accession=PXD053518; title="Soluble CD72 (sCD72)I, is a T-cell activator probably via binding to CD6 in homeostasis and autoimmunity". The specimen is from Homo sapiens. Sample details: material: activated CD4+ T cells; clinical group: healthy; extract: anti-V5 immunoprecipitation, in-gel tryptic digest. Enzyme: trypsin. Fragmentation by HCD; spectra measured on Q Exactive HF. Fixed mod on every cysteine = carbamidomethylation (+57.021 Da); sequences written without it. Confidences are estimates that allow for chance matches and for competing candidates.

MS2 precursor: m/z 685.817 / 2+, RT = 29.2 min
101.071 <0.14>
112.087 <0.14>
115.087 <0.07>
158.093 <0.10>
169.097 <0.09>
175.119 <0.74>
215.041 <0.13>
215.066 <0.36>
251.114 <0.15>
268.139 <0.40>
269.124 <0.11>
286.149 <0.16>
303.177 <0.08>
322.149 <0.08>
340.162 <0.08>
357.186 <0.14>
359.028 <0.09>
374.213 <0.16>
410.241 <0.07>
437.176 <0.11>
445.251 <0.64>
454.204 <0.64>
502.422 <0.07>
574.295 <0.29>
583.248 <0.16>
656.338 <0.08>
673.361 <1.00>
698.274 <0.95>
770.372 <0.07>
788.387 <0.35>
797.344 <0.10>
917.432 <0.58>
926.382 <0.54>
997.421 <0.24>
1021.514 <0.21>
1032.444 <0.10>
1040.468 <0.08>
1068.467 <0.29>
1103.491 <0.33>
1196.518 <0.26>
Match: [Gln->pyro-Glu]-QRADEDVEAAQR
Confidence: near certain, 99%
Mods: cyclisation to pyroglutamate on the N-terminus
Theoretical neutral mass: 1369.6222 Da
Explained intensity: 87%
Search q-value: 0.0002
Protein match: Differentially expressed in FDCP 6 homolog (DEF6, Q9H4E7)
Fragment annotation: 101.07 [imm. Q], 112.09 [imm. R-NH3], 158.09 [y1-NH3], 175.12 [y1], 251.11 [b2-NH3], 268.14 [b2], 286.15 [y2-NH3], 303.18 [y2], 322.15 [b3-NH3], 357.19 [y3-NH3], 374.21 [y3], 437.18 [b4-NH3], 445.25 [y4], 454.20 [b4], 574.30 [y5], 583.25 [b5], 656.34 [y6-NH3], 673.36 [y6], 698.27 [b6], 770.37 [y7-H2O], 788.39 [y7], 797.34 [b7], 917.43 [y8], 926.38 [b8], 997.42 [b9], 1040.47 [a10], 1068.47 [b10], 1103.49 [y10], 1196.52 [b11]